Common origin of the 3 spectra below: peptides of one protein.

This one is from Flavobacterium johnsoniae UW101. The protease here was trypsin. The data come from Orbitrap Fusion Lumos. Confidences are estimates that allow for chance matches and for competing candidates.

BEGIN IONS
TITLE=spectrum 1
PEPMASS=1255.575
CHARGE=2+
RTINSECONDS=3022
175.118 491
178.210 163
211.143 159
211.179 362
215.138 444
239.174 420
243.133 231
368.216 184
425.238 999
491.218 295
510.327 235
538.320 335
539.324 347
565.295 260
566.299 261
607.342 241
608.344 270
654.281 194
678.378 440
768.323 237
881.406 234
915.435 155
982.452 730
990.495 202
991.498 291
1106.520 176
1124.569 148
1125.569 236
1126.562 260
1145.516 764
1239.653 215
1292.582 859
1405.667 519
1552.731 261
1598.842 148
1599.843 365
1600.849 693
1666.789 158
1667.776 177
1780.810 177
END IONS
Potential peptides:
* EIVDSWNNFLFYTLNYSNDR - 99%
Fragment matches: y1 175.118, y4 491.218, y5 654.281, y6 768.323, y7 881.406, y8 982.452, y9 1145.516, y10 1292.582, y11 1405.667, y12 1552.731, y13 1666.789, y14 1780.810, b2 243.133, a2 215.138

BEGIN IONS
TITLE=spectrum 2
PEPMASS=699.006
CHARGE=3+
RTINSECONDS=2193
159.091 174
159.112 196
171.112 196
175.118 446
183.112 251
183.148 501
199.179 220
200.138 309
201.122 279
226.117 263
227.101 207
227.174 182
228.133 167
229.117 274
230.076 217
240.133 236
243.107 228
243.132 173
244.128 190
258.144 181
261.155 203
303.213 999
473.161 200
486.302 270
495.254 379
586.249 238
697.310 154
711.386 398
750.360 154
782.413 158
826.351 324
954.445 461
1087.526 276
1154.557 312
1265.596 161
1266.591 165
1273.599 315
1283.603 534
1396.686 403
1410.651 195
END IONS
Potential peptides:
* IDDNQLIESIKESDFSNK - 99%
Fragment matches: y2 261.155, y4 495.254, y6 697.310, y7 826.351, y8 954.445, y10 1154.557, y11 1283.603, y12 1396.686, b2 229.117, b5 586.249, y2-17 244.128, y11-18 1265.596, a2 201.122, DDNQ internal 473.161, y11-18 iso1 1266.591

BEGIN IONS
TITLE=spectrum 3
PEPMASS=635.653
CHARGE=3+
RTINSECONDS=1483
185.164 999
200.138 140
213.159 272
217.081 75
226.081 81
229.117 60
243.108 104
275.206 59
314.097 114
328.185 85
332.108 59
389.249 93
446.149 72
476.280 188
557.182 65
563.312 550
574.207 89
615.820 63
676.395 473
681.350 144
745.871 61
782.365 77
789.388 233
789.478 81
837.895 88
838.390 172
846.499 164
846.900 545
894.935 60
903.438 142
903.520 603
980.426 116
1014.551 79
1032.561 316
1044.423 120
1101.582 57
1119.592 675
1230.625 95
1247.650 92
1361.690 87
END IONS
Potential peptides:
* VLDSENQSEGGILSSNKK - 99%
Fragment matches: y2 275.206, y3 389.249, y4 476.280, y5 563.312, y6 676.395, y7 789.478, y8 846.499, y9 903.520, y10 1032.561, y11 1119.592, y12 1247.650, y13 1361.690, y13(2+) 681.350, y14(2+) 745.871, y15(2+) 789.388, y16(2+) 846.900, y17(2+) 903.438, b2 213.159, b3 328.185, y10-18 1014.551, y11-18 1101.582, y12-17 1230.625, y12-17(2+) 615.820, y16-18(2+) 837.895, y16-17(2+) 838.390, y17-17(2+) 894.935, a2 185.164, SE internal 217.081, LD internal 229.117, NQ internal 243.108, DSE-18 internal 314.097, DSE internal 332.108, DSEN internal 446.149

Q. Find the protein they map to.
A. DUF3857 domain-containing protein (Fjoh_1568, A5FJM6).

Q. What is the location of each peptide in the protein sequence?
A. IDDNQLIESIKESDFSNK (22-39), VLDSENQSEGGILSSNKK (118-135), EIVDSWNNFLFYTLNYSNDR (476-495).

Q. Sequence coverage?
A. Residue count: 56 covered of 673 total (8%).